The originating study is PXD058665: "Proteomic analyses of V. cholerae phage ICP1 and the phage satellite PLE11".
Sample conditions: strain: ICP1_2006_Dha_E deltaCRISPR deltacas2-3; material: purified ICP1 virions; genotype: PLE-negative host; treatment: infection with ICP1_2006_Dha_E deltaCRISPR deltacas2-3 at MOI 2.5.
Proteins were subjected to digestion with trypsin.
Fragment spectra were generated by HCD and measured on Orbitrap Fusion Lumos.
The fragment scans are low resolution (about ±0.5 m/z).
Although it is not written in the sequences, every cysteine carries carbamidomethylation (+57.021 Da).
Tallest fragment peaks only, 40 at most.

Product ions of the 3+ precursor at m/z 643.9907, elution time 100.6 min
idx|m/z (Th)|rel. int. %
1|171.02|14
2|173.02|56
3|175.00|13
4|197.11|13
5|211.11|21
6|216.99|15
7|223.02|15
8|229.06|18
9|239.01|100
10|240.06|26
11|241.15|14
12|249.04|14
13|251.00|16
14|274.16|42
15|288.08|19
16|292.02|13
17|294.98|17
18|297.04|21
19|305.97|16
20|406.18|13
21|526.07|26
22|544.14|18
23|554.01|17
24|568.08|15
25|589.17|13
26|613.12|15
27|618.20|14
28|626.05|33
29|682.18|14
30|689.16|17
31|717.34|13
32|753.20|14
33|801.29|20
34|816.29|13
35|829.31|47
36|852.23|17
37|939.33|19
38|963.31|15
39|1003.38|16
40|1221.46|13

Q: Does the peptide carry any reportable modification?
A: No modification to report.

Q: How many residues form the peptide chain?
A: Residues: 16.

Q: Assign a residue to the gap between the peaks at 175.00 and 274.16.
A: The two peaks differ by 99.16; this matches valine (V), residue mass 99.07.

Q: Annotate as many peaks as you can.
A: y1 +R at 175.00, y2 +V at 274.16, y4(2+) +SD at 239.01, y5 +L at 589.17, y6 +K at 717.34, y7 +V at 816.29, y10 +EEF at 1221.46, b3 +SLS at 288.08, b14(2+) at 829.31, a2 at 173.02

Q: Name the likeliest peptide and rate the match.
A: SLSEYEEEFVKLSDVR
Estimated probability: 0.99
Also possible: none close

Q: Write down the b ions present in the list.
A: b3 and b14.

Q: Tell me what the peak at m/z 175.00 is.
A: m/z 175.00: y1, the last residue (R), charge 1+.

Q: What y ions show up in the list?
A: y1, y2, y4, y5, y6, y7 and y10.